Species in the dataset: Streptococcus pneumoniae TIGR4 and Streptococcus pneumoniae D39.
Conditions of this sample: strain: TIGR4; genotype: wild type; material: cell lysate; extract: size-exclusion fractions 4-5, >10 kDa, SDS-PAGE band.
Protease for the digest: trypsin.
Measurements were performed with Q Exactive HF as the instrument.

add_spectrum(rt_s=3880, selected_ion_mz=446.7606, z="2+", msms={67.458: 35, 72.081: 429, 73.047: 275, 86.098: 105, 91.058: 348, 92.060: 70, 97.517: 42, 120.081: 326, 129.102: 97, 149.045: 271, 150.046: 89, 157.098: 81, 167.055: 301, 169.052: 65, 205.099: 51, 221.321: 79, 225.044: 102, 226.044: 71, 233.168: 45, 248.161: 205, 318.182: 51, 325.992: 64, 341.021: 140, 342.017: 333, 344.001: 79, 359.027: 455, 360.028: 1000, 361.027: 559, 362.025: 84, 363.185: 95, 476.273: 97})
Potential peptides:
* VGFLLDTK | 98%
Mods: none | Share of listed intensity explained: 25% | Backbone bonds with an ion: 4 of 7 | Protein match: Pyruvate kinase (pyk, A0A0H2ZQE0) | Protein positions: 83-90 | Neutral mass: 891.507 Da
Marked peaks: 248.161 y2; 363.185 y3; 476.273 y4; 157.098 b2; 129.102 a2; 318.182 int GFL; 72.081 imm(V); 86.098 imm(L/I); 120.081 imm(F)